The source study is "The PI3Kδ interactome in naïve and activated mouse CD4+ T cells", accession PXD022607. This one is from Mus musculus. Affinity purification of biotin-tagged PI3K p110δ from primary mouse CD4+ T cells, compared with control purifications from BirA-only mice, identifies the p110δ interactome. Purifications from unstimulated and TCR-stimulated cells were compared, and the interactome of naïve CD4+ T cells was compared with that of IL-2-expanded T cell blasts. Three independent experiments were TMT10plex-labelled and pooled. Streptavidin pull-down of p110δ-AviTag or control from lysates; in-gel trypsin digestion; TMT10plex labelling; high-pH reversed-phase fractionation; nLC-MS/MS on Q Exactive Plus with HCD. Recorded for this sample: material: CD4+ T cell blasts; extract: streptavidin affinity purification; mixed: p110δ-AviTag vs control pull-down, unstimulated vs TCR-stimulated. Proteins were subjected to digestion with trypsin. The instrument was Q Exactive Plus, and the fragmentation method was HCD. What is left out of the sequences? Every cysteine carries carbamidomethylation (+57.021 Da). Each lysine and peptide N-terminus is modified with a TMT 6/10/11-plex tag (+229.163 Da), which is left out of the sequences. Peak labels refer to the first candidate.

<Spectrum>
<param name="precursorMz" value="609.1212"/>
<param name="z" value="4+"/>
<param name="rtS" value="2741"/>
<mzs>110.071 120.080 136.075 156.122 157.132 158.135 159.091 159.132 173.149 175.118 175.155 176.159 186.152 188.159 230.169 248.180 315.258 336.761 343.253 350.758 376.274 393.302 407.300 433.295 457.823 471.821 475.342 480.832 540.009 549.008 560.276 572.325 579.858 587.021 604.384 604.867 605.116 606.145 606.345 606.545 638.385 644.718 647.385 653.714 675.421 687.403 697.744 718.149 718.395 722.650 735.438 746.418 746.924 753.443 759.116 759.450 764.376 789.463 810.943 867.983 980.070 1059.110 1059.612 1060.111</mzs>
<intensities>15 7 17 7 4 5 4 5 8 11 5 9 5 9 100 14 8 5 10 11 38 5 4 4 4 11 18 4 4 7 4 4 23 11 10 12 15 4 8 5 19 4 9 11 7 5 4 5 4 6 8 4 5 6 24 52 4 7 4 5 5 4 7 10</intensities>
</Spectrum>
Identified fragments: y1 +K (376.274) | y2 +V (475.342) | y3 +E (604.384) | y4 +A (675.421) | y5 +N (789.463) | y7++ +KE (638.385) | y9++ +TD (746.418) | y10++ +E (810.943) | y12+++ +KI (697.744) | b1 +L (343.253) | b2++ +K (350.758) | b3++ +I (407.300) | b4++ +E (471.821) | b6++ +TD (579.858) | b8+++ +KE (549.008) | b9+++ +N (587.021) | b11++ +AE (980.070) | b11+++ (653.714) | a1 (315.258) | prec-NH3++++ (604.867) | tag ion (230.169) | prec-NH3++++ 13C (605.116) | y9++ 13C (746.924)
Ranking:
1. LKIETDKENAEVK | confident
Formula: C97[13C]16H193N21[15N]4O32 | Monoisotopic mass: 2432.4662 Da | Precursor error: -4.3 ppm | Intensity explained: 51% | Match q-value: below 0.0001 | From protein: Kinectin (Ktn1, Q61595) | Species: Mus musculus | Precursor neutral mass: 2432.456 Da